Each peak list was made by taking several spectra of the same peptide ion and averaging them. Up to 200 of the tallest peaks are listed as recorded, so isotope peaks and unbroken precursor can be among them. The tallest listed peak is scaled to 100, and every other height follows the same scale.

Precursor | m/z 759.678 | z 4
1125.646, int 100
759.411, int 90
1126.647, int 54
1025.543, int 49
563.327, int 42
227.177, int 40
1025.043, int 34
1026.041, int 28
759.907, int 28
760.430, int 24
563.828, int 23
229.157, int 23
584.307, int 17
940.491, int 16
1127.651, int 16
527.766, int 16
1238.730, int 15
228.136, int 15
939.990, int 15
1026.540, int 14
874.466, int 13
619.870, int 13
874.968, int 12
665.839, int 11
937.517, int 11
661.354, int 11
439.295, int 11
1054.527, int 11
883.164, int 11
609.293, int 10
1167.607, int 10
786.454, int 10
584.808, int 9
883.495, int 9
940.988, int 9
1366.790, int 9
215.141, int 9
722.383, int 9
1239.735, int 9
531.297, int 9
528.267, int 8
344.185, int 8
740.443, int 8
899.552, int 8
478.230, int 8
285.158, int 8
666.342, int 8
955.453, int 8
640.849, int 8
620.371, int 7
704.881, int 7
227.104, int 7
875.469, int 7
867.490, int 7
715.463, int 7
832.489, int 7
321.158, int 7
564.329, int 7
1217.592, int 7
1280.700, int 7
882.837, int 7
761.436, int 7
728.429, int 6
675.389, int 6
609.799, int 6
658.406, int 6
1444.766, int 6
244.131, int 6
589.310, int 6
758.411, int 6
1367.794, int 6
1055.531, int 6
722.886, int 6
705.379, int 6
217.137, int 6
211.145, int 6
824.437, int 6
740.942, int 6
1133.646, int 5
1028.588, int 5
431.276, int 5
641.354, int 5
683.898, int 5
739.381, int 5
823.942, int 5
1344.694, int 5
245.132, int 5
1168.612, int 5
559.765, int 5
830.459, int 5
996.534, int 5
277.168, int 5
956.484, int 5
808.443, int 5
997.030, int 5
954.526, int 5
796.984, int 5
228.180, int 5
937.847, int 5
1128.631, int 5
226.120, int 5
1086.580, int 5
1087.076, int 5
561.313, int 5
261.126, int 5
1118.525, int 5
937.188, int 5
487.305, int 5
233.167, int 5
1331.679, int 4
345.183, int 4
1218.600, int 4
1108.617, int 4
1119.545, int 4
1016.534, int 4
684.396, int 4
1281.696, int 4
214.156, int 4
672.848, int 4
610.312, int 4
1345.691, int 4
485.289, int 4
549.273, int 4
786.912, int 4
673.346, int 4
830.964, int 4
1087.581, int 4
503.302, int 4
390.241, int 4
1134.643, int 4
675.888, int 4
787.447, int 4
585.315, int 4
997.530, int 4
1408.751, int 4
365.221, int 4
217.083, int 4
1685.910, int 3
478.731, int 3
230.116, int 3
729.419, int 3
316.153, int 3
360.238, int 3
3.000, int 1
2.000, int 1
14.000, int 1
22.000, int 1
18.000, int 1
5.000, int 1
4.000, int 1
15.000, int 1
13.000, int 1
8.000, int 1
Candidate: ILYPQDREISEVLLQLPELQNIAGKR
Confidence in the match: firm
Mods: none | Chemical formula: C136H227N37O41 | Monoisotopic mass: 3034.6815 Da | Explained intensity: 36% | Protein match: Uroporphyrinogen-III synthase (hemD, P09126) | Protein positions: 103-128 | Residues whose order the peaks leave open: P4-E11, L19-Q20, N21-I22, G24-R26
Peak identities: b2 (227.18) | b2 M+1 (228.18) | int SEV (316.15) | y3 (360.24) | b3 (390.24) | y4 (431.28) | y10(2+) (563.33) | y10(2+) M+1 (563.83) | y10(2+) M+2 (564.33) | y11(2+) (619.87) | y11(2+) M+1 (620.37) | y6 (658.41) | b11(2+) (672.85) | b11(2+) M+1 (673.35) | y12-17(2+) (675.39) | y12-17(2+) M+1 (675.89) | y12(2+) (683.90) | y12(2+) M+1 (684.40) | b12(2+) (722.38) | b12(2+) M+1 (722.89) | int PQDREI (739.38) | y13(2+) (740.44) | y13(2+) M+1 (740.94) | y14(2+) (796.98) | y23(3+) (882.84) | y23(3+) M+1 (883.16) | y23(3+) M+2 (883.50) | y8 (899.55) | y24(3+) (937.19) | y24(3+) M+1 (937.52) | y24(3+) M+2 (937.85) | y9 (1028.59) | y10-17 (1108.62) | y10 (1125.65) | y10 M+1 (1126.65) | y10 M+2 (1127.65) | y11 (1238.73) | y11 M+1 (1239.74) | b11 (1344.69) | b11 M+1 (1345.69) | y12 (1366.79) | y12 M+1 (1367.79)

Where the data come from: Derived from Escherichia coli. The peptide ions were fragmented by HCD.